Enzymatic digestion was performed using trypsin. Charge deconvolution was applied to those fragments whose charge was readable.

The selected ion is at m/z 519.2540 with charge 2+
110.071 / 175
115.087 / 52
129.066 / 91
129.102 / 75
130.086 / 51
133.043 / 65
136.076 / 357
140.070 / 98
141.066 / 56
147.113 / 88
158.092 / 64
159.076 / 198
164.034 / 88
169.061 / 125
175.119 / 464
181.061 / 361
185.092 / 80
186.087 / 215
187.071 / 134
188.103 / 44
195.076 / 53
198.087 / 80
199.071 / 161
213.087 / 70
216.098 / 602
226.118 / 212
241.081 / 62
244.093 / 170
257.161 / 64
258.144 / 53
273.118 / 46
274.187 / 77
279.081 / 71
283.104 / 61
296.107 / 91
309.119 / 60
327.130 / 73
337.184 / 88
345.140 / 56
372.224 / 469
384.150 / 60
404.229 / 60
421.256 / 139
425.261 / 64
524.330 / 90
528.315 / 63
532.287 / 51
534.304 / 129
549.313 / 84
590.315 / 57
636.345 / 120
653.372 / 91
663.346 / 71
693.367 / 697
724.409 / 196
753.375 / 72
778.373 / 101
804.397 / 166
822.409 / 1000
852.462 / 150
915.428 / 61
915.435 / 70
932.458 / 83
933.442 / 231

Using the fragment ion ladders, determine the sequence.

Precursor record: m/z 519.2540 | charge 2+ | neutral mass 1036.493 Da.

From a start of water plus a proton (19.018), the y ions read from the C-terminal end:
y1 175.119: +156.101 = R
y2 274.187: +99.068 = V
y3 421.256: +147.069 = F
y4 549.313: +128.057 = Q
y5 636.345: +87.032 = S
y6 693.367: +57.022 = G
y7 822.409: +129.042 = E
Subtracting the last y ion from MH+: 215.09 = a gap that fits N + T, or Q + S (order open)

Beginning at a proton (1.007), read the b ions from the N-terminus:
b2 216.098: +215.091 = a gap that fits N + T, or Q + S (order open)
b3 345.140: +129.042 = E

From these steps alone: (215.091 Da)EGSQFVR.

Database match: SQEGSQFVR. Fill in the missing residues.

SQ weighs 215.091, for the gap of 215.091.
The peptide's calculated mass is 1036.494 Da.

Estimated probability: 99%
Annotation:
822.409 y7
693.367 y6
216.098 b2
175.119 y1
933.442 y8-NH3
159.076 internal EG-CO
804.397 y7-H2O
199.071 b2-NH3
421.256 y3
187.071 internal EG
169.061 internal EG-H2O
636.345 y5
549.313 y4
932.458 y8-H2O
198.087 b2-H2O
274.187 y2
327.130 b3-H2O
257.161 y2-NH3
158.092 y1-NH3
384.150 b4-H2O
404.229 y3-NH3
345.140 b3
532.287 y4-NH3
273.118 internal GSQ
188.103 a2